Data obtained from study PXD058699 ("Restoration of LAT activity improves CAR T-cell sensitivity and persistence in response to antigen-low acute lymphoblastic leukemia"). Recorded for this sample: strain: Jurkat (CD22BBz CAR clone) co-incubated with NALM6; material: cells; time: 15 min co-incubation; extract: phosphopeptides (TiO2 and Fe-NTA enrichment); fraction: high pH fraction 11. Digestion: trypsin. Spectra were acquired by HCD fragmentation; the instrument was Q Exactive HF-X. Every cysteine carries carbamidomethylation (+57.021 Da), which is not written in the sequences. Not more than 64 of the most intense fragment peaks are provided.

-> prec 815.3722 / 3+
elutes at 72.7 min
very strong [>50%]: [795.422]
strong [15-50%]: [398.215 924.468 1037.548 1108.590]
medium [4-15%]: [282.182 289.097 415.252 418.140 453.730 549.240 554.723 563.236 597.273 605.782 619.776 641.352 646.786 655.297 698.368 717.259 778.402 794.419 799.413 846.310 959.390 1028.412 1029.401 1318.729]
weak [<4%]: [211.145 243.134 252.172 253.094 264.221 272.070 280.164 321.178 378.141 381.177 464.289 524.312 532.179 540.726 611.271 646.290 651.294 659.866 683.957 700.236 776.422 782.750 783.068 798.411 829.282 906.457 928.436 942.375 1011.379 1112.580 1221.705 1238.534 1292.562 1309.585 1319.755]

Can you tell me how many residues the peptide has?
21 residues.

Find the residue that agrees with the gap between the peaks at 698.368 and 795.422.
The residue matching the gap of 97.054 is proline (P), residue mass 97.053.

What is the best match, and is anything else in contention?
CQENGQELS(ph)PIALEPGPEPHR(+6), 0.99

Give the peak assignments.
415.252: y3, 641.352: y5, 321.178: y5++, 698.368: y6, 795.422: y7, 398.215: y7++, 924.468: y8, 1037.548: y9, 1108.590: y10, 1318.729: y12, 659.866: y12++, 289.097: b2, 418.140: b3, 532.179: b4, 717.259: b6, 846.310: b7, 959.390: b8, 778.402: y7-NH3, 906.457: y8-H2O, 453.730: y8-H2O++, 272.070: b2-NH3, 700.236: b6-NH3, 829.282: b7-NH3, 1028.412: b9-H3PO4, 1309.585: b12-H3PO4, 211.145: internal PI, 243.134: internal EL, 282.182: internal PIA, 378.141: internal LS(ph)P, 381.177: internal EPGP, 524.312: internal PIALE

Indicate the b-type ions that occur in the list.
b2, b3, b4, b6, b7 and b8.

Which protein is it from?
Isoform 2 of Ubiquitin carboxyl-terminal hydrolase 19 (USP19, O94966-2), residues 202 to 222.

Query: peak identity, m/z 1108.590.
m/z 1108.590 is y10: the last 10 residues (ALEPGPEPHR), charge 1+.